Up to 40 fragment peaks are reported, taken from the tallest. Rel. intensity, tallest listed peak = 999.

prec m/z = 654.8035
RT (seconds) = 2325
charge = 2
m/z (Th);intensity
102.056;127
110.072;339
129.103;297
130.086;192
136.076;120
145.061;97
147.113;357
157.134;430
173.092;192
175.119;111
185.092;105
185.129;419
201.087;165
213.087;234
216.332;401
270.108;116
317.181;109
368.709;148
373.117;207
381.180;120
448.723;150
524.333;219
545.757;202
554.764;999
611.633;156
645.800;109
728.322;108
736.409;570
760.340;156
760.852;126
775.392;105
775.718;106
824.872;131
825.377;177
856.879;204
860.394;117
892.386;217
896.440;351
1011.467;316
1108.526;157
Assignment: EAPDGCPDHVLR, very strong, 99%
Modifications: none; Chemical formula: C54H85N17O19S; Calculated mass: 1307.5928 Da; Matched intensity: 54%; Bond coverage: 6 of 11; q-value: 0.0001; Order taken from the database: E1-A2, G5-C6, P7-D8, H9-L11
Assignments:
554.764	y10²⁺
736.409	y6
896.440	y8
110.072	H immonium
1011.467	y9
213.087	int. PD
524.333	y4
373.117	int. PDGC
545.757	y10-H2O²⁺
173.092	a2
201.087	b2
1108.526	y10
448.723	y8²⁺
368.709	y6²⁺
102.056	a1
270.108	int. PDG
175.119	y1
645.800	precursor-H2O²⁺
185.092	int. PD-CO

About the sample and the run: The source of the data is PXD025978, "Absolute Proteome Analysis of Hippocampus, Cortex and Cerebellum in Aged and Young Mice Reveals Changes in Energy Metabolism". The origin of the sample is Mus musculus. Digestion: trypsin. Fragmentation was carried out by HCD, with Q Exactive HF as the instrument.